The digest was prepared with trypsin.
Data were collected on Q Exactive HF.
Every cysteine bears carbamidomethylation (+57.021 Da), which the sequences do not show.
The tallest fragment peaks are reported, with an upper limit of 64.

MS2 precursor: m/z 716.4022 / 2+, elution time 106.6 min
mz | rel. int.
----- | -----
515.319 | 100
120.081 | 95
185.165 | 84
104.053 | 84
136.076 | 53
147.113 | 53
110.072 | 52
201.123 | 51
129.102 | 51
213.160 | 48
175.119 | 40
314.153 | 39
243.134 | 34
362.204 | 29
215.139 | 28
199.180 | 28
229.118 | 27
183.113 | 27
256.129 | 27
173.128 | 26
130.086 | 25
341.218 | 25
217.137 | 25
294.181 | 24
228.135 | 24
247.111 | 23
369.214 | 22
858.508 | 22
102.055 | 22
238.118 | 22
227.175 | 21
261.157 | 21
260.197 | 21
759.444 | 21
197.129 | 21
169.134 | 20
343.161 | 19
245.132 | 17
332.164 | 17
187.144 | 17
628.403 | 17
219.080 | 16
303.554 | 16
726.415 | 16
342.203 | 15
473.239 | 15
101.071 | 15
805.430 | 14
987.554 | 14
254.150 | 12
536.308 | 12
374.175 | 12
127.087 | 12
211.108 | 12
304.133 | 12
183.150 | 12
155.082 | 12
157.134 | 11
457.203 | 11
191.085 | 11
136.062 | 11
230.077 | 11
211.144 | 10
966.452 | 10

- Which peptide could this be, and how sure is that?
  ISMLEVMLPSAIK - 0.99

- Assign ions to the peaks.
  {"102.055": "immonium E", "104.053": "immonium M", "129.102": "y1-H2O", "130.086": "y1-NH3", "147.113": "y1", "173.128": "a2", "183.113": "b2-H2O", "201.123": "b2", "238.118": "internal-PSA-H2O", "256.129": "internal-PSA", "260.197": "y2", "314.153": "b3-H2O", "332.164": "b3", "342.203": "internal-LEV", "369.214": "internal-LPSA", "374.175": "internal-MLE", "473.239": "internal-MLEV", "515.319": "y5", "628.403": "y6", "759.444": "y7", "858.508": "y8", "987.554": "y9"}

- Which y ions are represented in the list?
  y1, y2, y5, y6, y7, y8 and y9.

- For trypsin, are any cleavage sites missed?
  There are none.